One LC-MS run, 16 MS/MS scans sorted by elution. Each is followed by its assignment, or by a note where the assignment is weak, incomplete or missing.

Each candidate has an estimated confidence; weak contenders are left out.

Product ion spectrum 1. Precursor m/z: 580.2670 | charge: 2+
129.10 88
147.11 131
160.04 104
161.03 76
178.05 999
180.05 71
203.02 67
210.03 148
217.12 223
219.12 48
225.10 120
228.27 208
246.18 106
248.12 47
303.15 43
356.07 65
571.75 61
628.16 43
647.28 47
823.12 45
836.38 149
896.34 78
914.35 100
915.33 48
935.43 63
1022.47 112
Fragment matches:
m/z 147.11: y1
m/z 246.18: y2
m/z 935.43: y9
m/z 1022.47: y10
m/z 225.10: b2
m/z 914.35: b9
m/z 129.10: y1-H2O
m/z 896.34: b9-H2O
m/z 571.75: precursor-NH3 2+
First choice: HSVDDASSDVK (0.95)
Molecular formula: C46H74N14O21
Error: +3.6 ppm
Matched intensity: 26%
Bonds covered: 4 of 10
Residues whose order the peaks leave open: V3-D9

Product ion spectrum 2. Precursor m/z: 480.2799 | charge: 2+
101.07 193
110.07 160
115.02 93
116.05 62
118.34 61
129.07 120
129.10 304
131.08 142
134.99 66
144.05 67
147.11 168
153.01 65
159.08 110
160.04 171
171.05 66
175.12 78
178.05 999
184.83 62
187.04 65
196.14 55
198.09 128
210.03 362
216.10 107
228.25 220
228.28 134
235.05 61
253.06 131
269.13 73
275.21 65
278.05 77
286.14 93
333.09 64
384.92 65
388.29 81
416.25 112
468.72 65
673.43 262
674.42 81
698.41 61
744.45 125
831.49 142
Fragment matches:
m/z 147.11: y1
m/z 275.21: y2
m/z 388.29: y3
m/z 673.43: y6
m/z 744.45: y7
m/z 831.49: y8
m/z 416.25: y8 2+
m/z 129.07: b2
m/z 216.10: b3
m/z 129.10: y1-H2O
m/z 198.09: b3-H2O
m/z 269.13: b4-H2O
m/z 101.07: a2
m/z 286.14: int GEV
First choice: GASAGEVLKK (0.90)
Molecular formula: C41H74N12O14
Error: +0.5 ppm
Matched intensity: 35%
Bonds covered: 6 of 9
Residues whose order the peaks leave open: G1-A2, G5-V7

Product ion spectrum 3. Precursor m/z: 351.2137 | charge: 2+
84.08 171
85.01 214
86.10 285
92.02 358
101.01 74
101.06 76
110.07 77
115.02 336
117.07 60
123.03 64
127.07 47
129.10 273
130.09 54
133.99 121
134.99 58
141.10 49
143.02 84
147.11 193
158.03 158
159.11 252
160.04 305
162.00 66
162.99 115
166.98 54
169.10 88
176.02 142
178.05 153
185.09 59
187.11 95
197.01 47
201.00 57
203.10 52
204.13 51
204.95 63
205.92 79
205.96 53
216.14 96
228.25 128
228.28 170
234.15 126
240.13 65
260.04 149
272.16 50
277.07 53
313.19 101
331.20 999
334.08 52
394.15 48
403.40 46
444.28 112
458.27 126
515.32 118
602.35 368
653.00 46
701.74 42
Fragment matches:
m/z 147.11: y1
m/z 234.15: y2
m/z 444.28: y4
m/z 515.32: y5
m/z 602.35: y6
m/z 187.11: b2
m/z 129.10: y1-H2O
m/z 130.09: y1-NH3
m/z 216.14: y2-H2O
m/z 169.10: b2-H2O
m/z 240.13: b3-H2O
m/z 159.11: a2
m/z 84.08: K-NH3 immonium
m/z 86.10: L/I immonium
First choice: VSAPISK (0.85)
Molecular formula: C31H56N8O10
Error: +1.3 ppm
Matched intensity: 31%
Bonds covered: 5 of 6
Source protein: Uncharacterized protein (DBV15_02365, A0A4S2JSG7)
Location: 2-8
Residues whose order the peaks leave open: P4-I5

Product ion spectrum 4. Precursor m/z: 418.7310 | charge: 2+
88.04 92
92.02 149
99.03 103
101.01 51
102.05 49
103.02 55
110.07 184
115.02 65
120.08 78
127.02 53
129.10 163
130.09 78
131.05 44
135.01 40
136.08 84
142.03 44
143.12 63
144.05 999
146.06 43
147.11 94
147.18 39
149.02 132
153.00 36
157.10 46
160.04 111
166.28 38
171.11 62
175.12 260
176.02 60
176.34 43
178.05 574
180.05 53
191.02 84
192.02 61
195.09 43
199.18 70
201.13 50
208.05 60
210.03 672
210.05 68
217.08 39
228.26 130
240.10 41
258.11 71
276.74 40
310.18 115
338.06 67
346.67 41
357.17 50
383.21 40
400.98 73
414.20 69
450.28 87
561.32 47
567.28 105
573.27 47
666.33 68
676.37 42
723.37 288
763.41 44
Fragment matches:
m/z 147.11: y1
m/z 310.18: y2
m/z 567.28: y4
m/z 723.37: y6
m/z 171.11: b2
m/z 129.10: y1-H2O
m/z 130.09: y1-NH3
m/z 143.12: a2
m/z 102.05: E immonium
m/z 136.08: Y immonium
First choice: LGVEQYK (0.85)
Molecular formula: C38H61N9O12
Error: +4.2 ppm
Matched intensity: 17%
Bonds covered: 5 of 6
Residues whose order the peaks leave open: E4-Q5

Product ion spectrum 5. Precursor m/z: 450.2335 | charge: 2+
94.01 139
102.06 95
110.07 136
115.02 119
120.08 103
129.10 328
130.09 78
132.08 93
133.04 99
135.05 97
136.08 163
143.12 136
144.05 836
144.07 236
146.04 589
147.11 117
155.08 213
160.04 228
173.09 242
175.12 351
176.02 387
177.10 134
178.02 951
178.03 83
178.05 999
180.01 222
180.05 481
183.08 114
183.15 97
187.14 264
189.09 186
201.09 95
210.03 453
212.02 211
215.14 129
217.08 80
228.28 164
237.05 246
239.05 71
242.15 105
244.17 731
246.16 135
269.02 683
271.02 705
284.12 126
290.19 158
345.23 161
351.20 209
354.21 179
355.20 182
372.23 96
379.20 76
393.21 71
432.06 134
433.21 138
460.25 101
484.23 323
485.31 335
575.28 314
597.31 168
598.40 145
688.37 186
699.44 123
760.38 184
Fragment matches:
m/z 175.12: y1
m/z 246.16: y2
m/z 345.23: y3
m/z 460.25: y4
m/z 575.28: y5
m/z 688.37: y6
m/z 393.21: y7 2+
First choice: NPIDDVAR (0.90)
Molecular formula: C37H62N12O14
Error: +1.8 ppm
Matched intensity: 8%
Bonds covered: 7 of 7
Residues whose order the peaks leave open: none

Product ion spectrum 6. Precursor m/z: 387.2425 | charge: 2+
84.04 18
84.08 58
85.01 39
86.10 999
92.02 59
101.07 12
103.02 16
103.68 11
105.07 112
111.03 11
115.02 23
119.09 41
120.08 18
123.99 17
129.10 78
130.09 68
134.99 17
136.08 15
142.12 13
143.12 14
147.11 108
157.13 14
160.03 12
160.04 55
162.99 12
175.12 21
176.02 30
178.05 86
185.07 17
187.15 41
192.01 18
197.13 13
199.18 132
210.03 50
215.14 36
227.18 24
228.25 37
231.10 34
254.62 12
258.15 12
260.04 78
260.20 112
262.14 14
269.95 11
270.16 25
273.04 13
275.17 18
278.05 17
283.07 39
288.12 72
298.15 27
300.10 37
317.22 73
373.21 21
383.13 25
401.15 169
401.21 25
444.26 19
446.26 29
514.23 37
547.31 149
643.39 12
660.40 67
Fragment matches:
m/z 147.11: y1
m/z 260.20: y2
m/z 317.22: y3
m/z 446.26: y4
m/z 547.31: y5
m/z 660.40: y6
m/z 227.18: b2
m/z 129.10: y1-H2O
m/z 130.09: y1-NH3
m/z 199.18: a2
m/z 187.15: int IT-CO
m/z 197.13: int IT-H2O
m/z 215.14: int IT
m/z 231.10: int TE
m/z 288.12: int TEG
m/z 401.21: int ITEG
m/z 84.04: E-H2O immonium
m/z 84.08: K-NH3 immonium
m/z 86.10: L/I immonium
First choice: IITEGLK (0.90)
Molecular formula: C35H64N8O11
Error: +1.3 ppm
Matched intensity: 61%
Bonds covered: 6 of 6
Source protein: oleoyl-[acyl-carrier-protein] hydrolase (LOC112455799, A0A6J1PYA1)
Location: 274-280
Residues whose order the peaks leave open: none

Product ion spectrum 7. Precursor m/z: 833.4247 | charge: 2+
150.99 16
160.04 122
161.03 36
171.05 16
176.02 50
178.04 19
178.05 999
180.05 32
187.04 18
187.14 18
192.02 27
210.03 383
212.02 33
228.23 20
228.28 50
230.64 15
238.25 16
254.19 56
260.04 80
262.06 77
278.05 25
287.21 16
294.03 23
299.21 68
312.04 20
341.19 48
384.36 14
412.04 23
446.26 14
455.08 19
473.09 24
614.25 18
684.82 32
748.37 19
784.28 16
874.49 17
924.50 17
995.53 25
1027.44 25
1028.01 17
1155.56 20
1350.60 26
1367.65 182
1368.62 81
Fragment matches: none
First choice: none found

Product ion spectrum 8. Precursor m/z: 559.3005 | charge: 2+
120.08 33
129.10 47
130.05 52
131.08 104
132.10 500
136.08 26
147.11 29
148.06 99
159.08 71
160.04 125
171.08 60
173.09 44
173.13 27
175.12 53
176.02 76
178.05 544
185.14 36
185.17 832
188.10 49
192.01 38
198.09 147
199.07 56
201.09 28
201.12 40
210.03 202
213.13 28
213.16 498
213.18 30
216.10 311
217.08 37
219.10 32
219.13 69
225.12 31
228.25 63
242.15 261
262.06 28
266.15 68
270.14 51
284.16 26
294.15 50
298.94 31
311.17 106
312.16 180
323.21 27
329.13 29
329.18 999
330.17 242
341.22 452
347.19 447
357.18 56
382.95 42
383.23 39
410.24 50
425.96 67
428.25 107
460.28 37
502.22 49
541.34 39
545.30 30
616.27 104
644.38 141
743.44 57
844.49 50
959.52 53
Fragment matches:
m/z 175.12: y1
m/z 545.30: y4
m/z 644.38: y5
m/z 743.44: y6
m/z 844.49: y7
m/z 959.52: y8
m/z 159.08: b2
m/z 131.08: a2
First choice: SADTVVQEIR (0.65)

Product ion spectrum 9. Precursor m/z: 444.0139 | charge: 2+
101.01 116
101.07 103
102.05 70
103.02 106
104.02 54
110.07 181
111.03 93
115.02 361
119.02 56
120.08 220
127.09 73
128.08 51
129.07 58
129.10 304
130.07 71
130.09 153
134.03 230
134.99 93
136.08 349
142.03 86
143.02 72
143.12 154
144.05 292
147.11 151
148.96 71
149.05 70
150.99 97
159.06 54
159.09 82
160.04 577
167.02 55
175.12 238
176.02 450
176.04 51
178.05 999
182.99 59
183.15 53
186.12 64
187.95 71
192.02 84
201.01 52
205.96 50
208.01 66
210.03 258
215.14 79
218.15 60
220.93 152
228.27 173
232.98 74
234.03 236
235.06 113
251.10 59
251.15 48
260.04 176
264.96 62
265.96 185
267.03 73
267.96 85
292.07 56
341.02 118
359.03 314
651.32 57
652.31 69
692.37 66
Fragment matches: none
First choice: no confident match

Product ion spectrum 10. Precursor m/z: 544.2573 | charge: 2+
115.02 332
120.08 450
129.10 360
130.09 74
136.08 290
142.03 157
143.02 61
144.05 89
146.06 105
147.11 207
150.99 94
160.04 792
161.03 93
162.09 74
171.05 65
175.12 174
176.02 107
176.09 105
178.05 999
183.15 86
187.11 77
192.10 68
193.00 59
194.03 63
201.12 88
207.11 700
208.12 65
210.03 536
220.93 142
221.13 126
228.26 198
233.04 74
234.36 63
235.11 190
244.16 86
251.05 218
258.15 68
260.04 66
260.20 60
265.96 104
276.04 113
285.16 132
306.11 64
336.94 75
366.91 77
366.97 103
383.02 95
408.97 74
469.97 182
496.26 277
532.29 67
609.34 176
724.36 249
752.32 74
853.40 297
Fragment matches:
m/z 175.12: y1
m/z 496.26: y4
m/z 609.34: y5
m/z 724.36: y6
m/z 853.40: y7
m/z 235.11: b2
m/z 207.11: a2
m/z 120.08: F immonium
m/z 136.08: Y immonium
m/z 208.12: a2 M+1
First choice: SFEDIGTYR (0.85)
Molecular formula: C48H70N12O17
Error: +1.7 ppm
Matched intensity: 29%
Bonds covered: 5 of 8
Source protein: Ras-like protein 1 (LOC112461550, A0A6J1QJK4)
Location: 89-97
Residues whose order the peaks leave open: S1-F2, G6-Y8

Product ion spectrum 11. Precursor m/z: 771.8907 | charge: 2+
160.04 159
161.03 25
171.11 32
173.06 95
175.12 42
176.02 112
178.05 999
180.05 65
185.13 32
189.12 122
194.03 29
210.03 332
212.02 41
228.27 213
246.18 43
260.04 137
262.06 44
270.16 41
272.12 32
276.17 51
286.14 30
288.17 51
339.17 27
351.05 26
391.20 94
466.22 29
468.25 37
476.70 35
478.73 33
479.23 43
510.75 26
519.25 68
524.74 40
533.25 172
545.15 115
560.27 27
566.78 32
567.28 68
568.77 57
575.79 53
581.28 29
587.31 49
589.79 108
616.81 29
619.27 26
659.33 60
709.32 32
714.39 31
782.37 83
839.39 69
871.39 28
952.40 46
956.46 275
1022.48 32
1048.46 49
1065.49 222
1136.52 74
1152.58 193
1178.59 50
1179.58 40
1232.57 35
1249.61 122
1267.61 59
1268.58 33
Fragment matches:
m/z 175.12: y1
m/z 659.33: y6
m/z 956.46: y9
m/z 478.73: y9 2+
m/z 1152.58: y11
m/z 1267.61: y12
m/z 276.17: b2
m/z 391.20: b3
First choice: FKDPVPAEPWSGGR (0.75)

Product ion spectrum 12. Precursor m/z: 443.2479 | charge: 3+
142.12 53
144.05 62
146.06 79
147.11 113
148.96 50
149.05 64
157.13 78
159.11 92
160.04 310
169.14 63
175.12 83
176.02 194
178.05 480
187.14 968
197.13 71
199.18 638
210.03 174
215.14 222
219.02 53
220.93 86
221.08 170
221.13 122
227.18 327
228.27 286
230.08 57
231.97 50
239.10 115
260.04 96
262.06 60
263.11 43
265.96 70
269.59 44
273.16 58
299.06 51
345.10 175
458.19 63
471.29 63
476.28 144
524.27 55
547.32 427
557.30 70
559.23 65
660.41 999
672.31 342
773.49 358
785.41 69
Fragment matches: none
First choice: not identified

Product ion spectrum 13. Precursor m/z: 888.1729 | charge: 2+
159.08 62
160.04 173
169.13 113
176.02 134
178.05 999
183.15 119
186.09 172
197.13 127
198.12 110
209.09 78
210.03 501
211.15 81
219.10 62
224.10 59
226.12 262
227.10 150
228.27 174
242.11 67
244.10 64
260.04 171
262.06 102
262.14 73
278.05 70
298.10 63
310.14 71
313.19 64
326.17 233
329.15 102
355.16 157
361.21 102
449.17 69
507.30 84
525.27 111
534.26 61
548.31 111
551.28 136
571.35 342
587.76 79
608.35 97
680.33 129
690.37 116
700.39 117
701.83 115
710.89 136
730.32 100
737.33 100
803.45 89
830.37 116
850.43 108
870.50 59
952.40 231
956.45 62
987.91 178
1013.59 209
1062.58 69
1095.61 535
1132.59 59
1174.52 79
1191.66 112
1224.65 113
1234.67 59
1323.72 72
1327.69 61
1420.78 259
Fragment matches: none
First choice: unidentified

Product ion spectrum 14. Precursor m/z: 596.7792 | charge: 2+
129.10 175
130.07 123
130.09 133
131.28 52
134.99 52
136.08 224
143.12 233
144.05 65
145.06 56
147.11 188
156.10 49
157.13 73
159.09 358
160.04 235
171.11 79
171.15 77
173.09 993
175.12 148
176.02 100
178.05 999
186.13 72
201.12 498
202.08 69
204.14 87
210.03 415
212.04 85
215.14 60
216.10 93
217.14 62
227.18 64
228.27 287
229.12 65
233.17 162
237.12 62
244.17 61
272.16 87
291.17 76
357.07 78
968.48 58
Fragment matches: none
First choice: no confident match

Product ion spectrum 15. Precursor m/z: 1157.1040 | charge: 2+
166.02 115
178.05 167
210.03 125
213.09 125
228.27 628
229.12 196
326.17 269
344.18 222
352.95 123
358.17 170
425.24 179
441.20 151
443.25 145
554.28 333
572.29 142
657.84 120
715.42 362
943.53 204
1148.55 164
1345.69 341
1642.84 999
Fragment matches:
m/z 715.42: y7
m/z 943.53: y9
m/z 1345.69: y12
m/z 1642.84: y15
m/z 344.18: b3
m/z 443.25: b4
m/z 572.29: b5
m/z 213.09: b2-H2O
m/z 326.17: b3-H2O
m/z 425.24: b4-H2O
m/z 554.28: b5-H2O
m/z 229.12: int VE
First choice: ETIVEVPTVTWDDIGGLQNVK (0.90)
Molecular formula: C103H165N25O35
Error: +1.5 ppm
Matched intensity: 67%
Bonds covered: 7 of 20
Source protein: vesicle-fusing ATPase (LOC112462732, A0A6J1QUW4)
Location: 464-484
Residues whose order the peaks leave open: E1-I3, P7-V9, T10-D12, D13-I14, G15-K21

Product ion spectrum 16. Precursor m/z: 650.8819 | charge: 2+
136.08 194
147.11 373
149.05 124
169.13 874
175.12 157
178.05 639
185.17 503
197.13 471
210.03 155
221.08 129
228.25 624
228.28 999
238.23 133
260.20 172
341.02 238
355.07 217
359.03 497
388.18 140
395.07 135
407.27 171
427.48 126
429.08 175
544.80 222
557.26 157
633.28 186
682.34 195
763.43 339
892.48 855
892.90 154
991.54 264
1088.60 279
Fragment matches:
m/z 147.11: y1
m/z 260.20: y2
m/z 407.27: y3
m/z 763.43: y7
m/z 892.48: y8
m/z 991.54: y9
m/z 1088.60: y10
m/z 544.80: y10 2+
m/z 185.17: a2
First choice: VLPVEGALDFLK (0.98)
Molecular formula: C62H101N13O17
Error: +4.2 ppm
Matched intensity: 32%
Bonds covered: 7 of 11
Residues whose order the peaks leave open: V1-L2, G6-D9

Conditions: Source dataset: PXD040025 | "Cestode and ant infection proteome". The sample under study is from Temnothorax nylanderi. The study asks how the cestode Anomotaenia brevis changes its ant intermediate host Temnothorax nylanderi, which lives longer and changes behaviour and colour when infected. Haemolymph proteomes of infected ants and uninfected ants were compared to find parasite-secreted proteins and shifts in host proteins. The proteins underwent trypsin digestion. Instrument: Q Exactive HF (fragmentation by HCD).